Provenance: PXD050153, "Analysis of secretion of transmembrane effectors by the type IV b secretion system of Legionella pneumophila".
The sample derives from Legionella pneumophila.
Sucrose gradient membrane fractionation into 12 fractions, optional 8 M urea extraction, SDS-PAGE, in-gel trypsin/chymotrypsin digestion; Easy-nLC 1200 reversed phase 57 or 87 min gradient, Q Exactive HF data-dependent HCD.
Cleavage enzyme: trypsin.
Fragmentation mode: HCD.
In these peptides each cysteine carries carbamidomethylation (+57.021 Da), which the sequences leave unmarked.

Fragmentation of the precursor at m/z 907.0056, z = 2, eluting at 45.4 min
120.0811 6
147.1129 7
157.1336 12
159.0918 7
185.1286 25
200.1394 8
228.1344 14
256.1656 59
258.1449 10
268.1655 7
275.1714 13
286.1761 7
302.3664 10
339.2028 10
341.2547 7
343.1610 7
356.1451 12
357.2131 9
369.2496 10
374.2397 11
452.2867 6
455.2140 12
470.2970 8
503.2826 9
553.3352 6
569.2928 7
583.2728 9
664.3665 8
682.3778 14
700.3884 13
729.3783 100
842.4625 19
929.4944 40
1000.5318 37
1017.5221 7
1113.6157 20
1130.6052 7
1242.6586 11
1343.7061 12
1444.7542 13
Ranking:
1. ALALTTELASLPEEVQK, 0.99
Modified residues: none
Molecular formula: C80H137N19O28
Theoretical neutral mass: 1811.9880 Da
Precursor mass error: +4.7 ppm
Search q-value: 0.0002
Observed mass: 1811.997 Da
Fragment ions:
  147.1129 y1 +K
  275.1714 y2 +Q
  374.2397 y3 +V
  503.2826 y4 +E
  729.3783 y6 +PE
  842.4625 y7 +L
  929.4944 y8 +S
  1000.5318 y9 +A
  1113.6157 y10 +L
  1242.6586 y11 +E
  1343.7061 y12 +T
  1444.7542 y13 +T
  185.1286 b2 +AL
  256.1656 b3 +A
  369.2496 b4 +L
  470.2970 b5 +T
  700.3884 b7 +TE
  258.1449 y2-NH3
  357.2131 y3-NH3
  452.2867 b5-H2O
  553.3352 b6-H2O
  682.3778 b7-H2O
  157.1336 a2
  341.2547 a4
  200.1394 VQ-CO internal
  228.1344 VQ internal
  268.1655 ALT-H2O internal
  286.1761 ALT internal
  356.1451 PEE internal
  455.2140 PEEV internal
  583.2728 PEEVQ internal